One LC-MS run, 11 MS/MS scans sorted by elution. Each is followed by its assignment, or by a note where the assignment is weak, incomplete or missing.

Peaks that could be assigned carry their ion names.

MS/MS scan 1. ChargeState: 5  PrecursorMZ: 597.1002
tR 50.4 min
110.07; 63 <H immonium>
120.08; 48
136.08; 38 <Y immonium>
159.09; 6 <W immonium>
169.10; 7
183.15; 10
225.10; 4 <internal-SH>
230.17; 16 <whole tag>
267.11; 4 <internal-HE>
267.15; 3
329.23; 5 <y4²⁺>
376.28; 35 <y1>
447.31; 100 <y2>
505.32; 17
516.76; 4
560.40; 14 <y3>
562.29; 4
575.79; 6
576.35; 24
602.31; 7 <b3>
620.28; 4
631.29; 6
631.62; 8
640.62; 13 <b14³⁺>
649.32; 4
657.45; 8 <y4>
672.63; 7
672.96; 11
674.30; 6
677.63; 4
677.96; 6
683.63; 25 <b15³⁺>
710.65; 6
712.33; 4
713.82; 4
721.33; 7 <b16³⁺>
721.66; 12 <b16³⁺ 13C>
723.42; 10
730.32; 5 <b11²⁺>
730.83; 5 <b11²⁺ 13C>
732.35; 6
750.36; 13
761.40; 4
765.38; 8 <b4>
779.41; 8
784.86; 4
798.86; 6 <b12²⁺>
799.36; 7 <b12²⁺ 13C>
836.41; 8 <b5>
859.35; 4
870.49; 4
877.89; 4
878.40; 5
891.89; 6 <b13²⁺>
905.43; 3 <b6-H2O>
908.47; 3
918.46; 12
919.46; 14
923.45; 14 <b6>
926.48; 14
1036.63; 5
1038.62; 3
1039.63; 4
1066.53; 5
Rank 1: [+229.1629]-EWGYASHNGP[+15.9949]DHWHELYPIAK[+229.1629], probability 0.55; [+229.1629]-EWGYASH[+15.9949]NGPDHWHELYPIAK[+229.1629], probability 0.15
Neutral mass: 2980.465 Da

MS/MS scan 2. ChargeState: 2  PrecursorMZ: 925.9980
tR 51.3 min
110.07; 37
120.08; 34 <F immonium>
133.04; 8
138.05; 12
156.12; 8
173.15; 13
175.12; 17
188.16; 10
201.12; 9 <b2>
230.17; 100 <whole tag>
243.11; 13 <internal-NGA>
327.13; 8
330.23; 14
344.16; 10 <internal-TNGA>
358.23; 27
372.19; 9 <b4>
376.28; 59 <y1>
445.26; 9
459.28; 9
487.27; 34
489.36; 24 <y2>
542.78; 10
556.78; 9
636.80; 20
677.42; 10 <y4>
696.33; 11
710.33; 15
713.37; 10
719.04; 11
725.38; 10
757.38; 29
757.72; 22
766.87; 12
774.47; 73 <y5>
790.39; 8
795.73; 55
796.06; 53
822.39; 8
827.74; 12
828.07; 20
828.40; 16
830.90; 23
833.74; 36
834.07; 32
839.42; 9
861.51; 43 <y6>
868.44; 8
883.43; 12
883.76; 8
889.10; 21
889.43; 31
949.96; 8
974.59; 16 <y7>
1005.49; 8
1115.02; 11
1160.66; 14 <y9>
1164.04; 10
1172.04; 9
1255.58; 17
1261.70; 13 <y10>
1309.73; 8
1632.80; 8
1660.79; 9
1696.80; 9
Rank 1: VTNGAFTGEISPGMIK[+229.1629], probability 0.99
Monoisotopic mass: 1849.9811 Da
Intensity explained: 34%
Taxon: Mus musculus
Neutral mass: 1849.981 Da
Stretches of unproven order: V1-T2, N3-G4, A5-F6, G8-E9, G13-M14

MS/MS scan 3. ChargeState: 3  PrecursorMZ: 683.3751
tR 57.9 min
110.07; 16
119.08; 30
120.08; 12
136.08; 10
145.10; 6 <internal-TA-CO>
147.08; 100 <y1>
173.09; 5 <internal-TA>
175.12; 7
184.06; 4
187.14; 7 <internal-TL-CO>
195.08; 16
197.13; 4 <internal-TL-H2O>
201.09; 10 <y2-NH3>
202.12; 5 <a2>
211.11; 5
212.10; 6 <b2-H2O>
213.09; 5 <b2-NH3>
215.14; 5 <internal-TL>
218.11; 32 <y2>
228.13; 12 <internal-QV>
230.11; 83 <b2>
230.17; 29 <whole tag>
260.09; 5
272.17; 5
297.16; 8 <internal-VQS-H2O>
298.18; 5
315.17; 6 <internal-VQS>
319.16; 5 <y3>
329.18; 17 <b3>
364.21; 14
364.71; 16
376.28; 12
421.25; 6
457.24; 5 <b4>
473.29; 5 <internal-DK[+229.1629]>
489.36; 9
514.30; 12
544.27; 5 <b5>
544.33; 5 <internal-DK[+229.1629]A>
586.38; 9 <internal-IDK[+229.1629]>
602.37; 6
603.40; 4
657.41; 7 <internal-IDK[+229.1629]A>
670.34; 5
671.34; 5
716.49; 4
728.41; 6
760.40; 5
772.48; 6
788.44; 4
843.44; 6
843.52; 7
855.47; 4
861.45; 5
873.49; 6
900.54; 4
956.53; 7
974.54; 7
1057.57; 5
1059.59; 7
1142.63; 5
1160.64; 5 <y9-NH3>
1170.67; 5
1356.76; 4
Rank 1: TQVQSVIDK[+229.1629]ASETLTAQ, probability 0.90
Monoisotopic mass: 2047.1000 Da
Intensity explained: 56%
Taxon: Mus musculus
Neutral mass: 2047.103 Da
Stretches of unproven order: T1-Q2, V6-L14

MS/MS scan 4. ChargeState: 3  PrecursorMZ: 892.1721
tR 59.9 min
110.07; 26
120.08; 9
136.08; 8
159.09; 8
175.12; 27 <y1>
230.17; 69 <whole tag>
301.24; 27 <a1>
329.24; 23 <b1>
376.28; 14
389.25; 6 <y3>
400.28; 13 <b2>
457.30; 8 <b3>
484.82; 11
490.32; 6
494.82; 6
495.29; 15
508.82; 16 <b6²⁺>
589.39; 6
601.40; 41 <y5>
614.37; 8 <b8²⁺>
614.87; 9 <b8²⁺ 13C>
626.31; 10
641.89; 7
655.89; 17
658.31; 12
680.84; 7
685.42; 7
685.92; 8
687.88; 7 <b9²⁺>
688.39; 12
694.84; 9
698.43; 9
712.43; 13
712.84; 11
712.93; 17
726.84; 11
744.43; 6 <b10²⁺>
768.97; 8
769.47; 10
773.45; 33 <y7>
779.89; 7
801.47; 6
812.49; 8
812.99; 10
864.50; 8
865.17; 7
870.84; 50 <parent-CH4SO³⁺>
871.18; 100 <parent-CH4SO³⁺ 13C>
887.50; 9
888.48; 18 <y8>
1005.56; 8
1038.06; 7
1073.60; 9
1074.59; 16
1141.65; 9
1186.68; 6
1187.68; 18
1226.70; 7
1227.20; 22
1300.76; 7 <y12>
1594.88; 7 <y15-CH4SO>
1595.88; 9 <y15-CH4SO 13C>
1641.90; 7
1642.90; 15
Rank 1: [+229.1629]-VAGMAK[+229.1629]PNM[+15.9949]IISVN[+0.9840]GDLVTIR, probability 0.80; [+229.1629]-VAGM[+15.9949]AK[+229.1629]PNMIISVN[+0.9840]GDLVTIR, probability 0.10; [+229.1629]-VAGMAK[+229.1629]P[+15.9949]NMIISVN[+0.9840]GDLVTIR, probability 0.05
Taxon: Mus musculus
Neutral mass: 2673.494 Da

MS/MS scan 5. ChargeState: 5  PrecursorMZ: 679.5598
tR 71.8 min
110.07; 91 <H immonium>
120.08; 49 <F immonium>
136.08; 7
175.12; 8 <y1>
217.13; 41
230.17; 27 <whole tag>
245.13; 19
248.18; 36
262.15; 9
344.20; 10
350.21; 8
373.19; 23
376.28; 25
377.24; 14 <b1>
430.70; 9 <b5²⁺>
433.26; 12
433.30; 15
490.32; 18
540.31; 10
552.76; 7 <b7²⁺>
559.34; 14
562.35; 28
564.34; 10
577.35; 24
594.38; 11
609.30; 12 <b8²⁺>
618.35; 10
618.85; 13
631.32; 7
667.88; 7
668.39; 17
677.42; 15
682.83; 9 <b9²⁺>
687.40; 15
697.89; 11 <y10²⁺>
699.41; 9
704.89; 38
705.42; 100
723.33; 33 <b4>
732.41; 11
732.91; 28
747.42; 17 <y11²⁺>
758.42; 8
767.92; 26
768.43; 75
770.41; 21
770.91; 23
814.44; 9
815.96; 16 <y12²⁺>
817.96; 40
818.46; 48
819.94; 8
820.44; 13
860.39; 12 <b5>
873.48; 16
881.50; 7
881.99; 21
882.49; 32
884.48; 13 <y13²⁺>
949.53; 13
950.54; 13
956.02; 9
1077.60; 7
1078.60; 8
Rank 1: [+229.1629]-FC[+57.0215]ADHPFLFFIHHVK[+229.1629]TNGILFC[+57.0215]GR selected as M+2, probability 0.90
Monoisotopic mass: 3390.7676 Da
Intensity explained: 25%
Neutral mass: 3392.763 Da (M+2 peak)
Stretches of unproven order: C2-D4, P6-F7, F10-I11, K15-G23

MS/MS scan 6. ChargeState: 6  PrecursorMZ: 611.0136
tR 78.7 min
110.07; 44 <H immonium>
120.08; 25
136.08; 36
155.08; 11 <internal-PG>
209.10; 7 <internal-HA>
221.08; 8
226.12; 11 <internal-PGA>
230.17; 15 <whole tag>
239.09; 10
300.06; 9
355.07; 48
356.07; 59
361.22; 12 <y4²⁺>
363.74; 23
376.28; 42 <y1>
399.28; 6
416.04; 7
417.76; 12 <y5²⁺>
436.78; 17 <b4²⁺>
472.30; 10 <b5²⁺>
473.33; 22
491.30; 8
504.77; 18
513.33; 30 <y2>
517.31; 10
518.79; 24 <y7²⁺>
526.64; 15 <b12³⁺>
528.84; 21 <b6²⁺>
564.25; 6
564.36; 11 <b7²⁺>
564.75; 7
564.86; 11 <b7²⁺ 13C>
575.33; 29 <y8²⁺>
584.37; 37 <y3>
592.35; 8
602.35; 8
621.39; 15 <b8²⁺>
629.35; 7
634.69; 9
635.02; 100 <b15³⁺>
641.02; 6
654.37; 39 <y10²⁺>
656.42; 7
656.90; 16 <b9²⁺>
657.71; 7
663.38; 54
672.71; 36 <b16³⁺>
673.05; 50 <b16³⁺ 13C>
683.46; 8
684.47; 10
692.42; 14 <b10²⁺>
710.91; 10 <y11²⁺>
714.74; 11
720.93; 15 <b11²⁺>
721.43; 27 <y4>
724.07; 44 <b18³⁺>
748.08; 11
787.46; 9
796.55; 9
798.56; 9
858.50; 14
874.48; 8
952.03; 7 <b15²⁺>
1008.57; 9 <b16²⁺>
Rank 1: [+229.1629]-K[+229.1629]VADALANAAGHLDD[-18.0106]LPGALSALSDLHAHK[+229.1629], probability 0.45; [+229.1629]-K[+229.1629]VADALANAAGHLD[-18.0106]DLPGALSALSDLHAHK[+229.1629], probability 0.40
Neutral mass: 3660.038 Da

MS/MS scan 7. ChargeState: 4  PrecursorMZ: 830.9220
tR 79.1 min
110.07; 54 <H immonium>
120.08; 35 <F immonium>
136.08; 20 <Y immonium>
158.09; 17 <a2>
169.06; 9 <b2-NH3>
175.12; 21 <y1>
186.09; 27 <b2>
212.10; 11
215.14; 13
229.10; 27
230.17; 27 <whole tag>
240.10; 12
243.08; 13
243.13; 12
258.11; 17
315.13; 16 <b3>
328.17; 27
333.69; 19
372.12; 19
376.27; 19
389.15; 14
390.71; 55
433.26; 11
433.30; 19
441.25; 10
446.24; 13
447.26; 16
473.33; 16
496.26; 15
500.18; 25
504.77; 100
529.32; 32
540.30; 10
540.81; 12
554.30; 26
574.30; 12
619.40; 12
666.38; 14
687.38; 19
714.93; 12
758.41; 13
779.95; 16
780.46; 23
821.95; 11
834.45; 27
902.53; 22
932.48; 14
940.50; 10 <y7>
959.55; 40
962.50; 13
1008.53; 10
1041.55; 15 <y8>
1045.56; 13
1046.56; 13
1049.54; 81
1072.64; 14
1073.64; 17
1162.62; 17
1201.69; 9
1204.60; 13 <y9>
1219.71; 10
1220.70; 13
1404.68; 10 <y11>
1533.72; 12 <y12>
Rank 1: NAEIGNK[+229.1629]DFELDVLEEAYTTEHWLVR, probability 0.90
Monoisotopic mass: 3319.6564 Da
Intensity explained: 22%
Taxon: Mus musculus
Neutral mass: 3319.659 Da
Stretches of unproven order: N1-A2, I4-L14, E16-A17, T20-V25

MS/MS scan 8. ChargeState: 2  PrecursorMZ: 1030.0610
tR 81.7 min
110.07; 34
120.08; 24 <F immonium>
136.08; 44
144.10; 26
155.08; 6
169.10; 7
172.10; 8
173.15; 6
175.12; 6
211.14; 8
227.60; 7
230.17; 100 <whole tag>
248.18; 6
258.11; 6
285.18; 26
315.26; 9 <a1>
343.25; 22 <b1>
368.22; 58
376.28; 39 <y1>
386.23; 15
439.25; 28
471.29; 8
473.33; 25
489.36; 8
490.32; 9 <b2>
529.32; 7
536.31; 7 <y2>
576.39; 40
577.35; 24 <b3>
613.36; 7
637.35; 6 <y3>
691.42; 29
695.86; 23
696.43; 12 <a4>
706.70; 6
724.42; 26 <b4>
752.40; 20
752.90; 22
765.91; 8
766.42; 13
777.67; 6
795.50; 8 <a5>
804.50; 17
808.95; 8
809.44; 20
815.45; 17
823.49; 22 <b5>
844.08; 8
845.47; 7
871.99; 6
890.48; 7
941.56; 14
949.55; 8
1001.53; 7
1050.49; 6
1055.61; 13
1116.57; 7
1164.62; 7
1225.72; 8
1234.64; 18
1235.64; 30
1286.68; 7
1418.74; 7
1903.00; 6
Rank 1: [+229.1629]-LFSFVPSWN[+0.9840]LTC[+57.0215]K[+229.1629] selected as M+1, probability 0.85
Monoisotopic mass: 2057.1062 Da
Intensity explained: 29%
Taxon: Mus musculus
Neutral mass: 2058.107 Da (M+1 peak)
Stretches of unproven order: P6-L10

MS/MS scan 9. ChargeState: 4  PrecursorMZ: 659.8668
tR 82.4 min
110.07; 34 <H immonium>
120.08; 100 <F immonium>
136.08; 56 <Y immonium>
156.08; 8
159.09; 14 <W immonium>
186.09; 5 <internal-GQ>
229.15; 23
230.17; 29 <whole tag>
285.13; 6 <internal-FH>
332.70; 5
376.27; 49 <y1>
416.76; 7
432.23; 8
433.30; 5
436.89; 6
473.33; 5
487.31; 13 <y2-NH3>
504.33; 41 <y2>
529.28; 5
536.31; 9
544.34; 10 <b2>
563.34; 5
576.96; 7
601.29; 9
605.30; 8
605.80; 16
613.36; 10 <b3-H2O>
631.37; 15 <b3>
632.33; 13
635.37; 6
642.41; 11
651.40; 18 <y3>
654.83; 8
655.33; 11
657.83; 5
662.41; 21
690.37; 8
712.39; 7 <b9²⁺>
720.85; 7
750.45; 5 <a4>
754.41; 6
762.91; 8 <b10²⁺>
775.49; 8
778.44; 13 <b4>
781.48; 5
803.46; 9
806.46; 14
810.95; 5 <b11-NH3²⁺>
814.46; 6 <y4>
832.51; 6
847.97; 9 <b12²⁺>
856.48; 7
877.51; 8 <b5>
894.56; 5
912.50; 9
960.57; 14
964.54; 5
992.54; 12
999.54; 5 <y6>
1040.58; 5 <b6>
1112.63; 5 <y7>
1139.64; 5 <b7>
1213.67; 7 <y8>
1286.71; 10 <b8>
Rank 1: K[+229.1629]WSFVYVFHTLGQYFQK[+229.1629], probability 0.75; [+229.1629]-KWSFVYVFHTLGQYFQK[+229.1629], probability 0.20
Taxon: Mus musculus
Neutral mass: 2635.438 Da

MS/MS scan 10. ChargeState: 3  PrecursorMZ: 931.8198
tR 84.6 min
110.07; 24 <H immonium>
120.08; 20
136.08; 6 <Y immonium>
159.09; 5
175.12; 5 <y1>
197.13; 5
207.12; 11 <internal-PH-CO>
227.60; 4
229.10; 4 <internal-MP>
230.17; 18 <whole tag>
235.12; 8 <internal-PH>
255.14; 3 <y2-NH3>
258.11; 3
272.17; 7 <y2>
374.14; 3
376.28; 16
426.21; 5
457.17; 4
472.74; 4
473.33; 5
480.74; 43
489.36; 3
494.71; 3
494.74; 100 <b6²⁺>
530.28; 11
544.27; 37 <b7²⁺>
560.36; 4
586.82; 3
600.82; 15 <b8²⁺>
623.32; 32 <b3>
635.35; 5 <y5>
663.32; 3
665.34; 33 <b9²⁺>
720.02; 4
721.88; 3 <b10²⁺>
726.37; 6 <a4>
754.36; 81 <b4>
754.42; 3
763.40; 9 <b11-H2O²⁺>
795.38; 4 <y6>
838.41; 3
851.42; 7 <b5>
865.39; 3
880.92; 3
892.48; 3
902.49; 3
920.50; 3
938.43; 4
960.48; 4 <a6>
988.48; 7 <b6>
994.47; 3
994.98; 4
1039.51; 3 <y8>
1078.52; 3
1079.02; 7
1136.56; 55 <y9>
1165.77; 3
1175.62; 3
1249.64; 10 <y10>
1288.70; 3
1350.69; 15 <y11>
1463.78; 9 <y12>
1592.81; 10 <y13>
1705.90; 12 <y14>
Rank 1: [+229.1629]-YTEMPHVIEITLPMLC[+57.0215]SYLPR selected as M+1, probability 0.99
Monoisotopic mass: 2791.4314 Da
Intensity explained: 73%
Taxon: Mus musculus
Neutral mass: 2792.438 Da (M+1 peak)
Stretches of unproven order: Y1-E3, M14-L15, S17-L19

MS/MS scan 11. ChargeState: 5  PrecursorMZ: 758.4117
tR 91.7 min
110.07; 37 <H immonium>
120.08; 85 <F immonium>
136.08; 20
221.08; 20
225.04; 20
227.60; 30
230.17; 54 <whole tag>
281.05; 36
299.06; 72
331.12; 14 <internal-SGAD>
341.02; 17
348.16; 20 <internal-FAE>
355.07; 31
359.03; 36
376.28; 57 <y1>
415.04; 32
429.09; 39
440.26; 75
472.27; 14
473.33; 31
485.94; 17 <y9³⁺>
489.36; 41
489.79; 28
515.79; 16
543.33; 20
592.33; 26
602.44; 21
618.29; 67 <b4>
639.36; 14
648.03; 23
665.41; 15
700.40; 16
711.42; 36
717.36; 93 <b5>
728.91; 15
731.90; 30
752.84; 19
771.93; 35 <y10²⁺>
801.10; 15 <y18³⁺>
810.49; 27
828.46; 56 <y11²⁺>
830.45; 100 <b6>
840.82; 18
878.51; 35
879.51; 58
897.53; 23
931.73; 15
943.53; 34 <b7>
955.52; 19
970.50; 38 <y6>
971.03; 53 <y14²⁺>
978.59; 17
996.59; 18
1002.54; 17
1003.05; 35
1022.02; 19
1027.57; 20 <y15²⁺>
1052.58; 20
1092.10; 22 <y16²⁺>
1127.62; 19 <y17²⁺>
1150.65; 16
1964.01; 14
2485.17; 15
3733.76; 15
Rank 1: [+229.1629]-ESGDVLLSGADIFAELGEVISGAK[+229.1629]PAHC[+57.0215]EK[+229.1629] selected as M+1, probability 0.90
Monoisotopic mass: 3786.0118 Da
Intensity explained: 42%
Taxon: Mus musculus
Neutral mass: 3787.022 Da (M+1 peak)
Stretches of unproven order: E1-D4, S8-I12, G17-V19, G22-K24, P25-E29

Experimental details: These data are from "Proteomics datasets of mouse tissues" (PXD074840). Derived from Mus musculus. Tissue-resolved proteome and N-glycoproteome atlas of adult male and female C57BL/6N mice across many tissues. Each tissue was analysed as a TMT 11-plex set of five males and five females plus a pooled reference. Digestion protease: trypsin. The instrument in this experiment was Orbitrap Exploris 240; ions were fragmented by HCD.